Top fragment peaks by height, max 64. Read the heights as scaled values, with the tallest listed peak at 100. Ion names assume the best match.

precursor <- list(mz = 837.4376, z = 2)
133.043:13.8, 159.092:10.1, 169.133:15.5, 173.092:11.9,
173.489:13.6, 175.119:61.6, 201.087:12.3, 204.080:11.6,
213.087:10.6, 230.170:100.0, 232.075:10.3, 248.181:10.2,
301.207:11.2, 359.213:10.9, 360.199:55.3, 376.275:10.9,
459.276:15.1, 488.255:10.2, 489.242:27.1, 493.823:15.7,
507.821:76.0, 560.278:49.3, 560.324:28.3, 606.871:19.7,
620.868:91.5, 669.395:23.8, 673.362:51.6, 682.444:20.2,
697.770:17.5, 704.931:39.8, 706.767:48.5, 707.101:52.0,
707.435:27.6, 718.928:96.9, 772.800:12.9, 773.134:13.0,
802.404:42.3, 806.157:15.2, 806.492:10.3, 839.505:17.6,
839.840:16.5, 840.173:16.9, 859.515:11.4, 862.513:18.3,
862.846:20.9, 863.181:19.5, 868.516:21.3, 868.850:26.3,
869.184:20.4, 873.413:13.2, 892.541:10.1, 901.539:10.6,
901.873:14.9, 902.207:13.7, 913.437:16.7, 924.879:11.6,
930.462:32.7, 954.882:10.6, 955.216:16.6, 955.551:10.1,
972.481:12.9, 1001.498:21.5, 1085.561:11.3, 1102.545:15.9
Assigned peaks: 175.119 y1 +R, 359.213 b1 +[TMT6plex]-E, 488.255 b2 +E, 873.413 b6, 972.481 b7 +V, 1085.561 b8 +L, 159.092 W immonium, 230.170 whole tag
What it could be:
1. [TMT6plex]-EEAEQGVLWIDR	90%
Molecular formula: C71[13C]4H117N18[15N]O24 | Calculated monoisotopic mass: 1672.8623 Da | Backbone bonds with an ion: 6 of 11 | Residues whose order the peaks leave open: A3-G6, W9-D11

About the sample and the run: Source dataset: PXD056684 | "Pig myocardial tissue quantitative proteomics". The biological source of the sample is Sus scrofa domesticus. The study asks how low cumulative doses of doxorubicin affect the myocardium of pigs with pre-existing left ventricular pressure overload from aortic banding. Sixteen pigs were split into control, doxorubicin, banding and banding plus doxorubicin groups, and the heart tissue was analysed by TMT10plex quantitative proteomics, with groups mixed within each multiplex run. Experimental condition: strain: Large White; material: myocardial tissue. Digestion of the proteins employed trypsin. The instrument in this experiment was Orbitrap Fusion; ions were fragmented by HCD.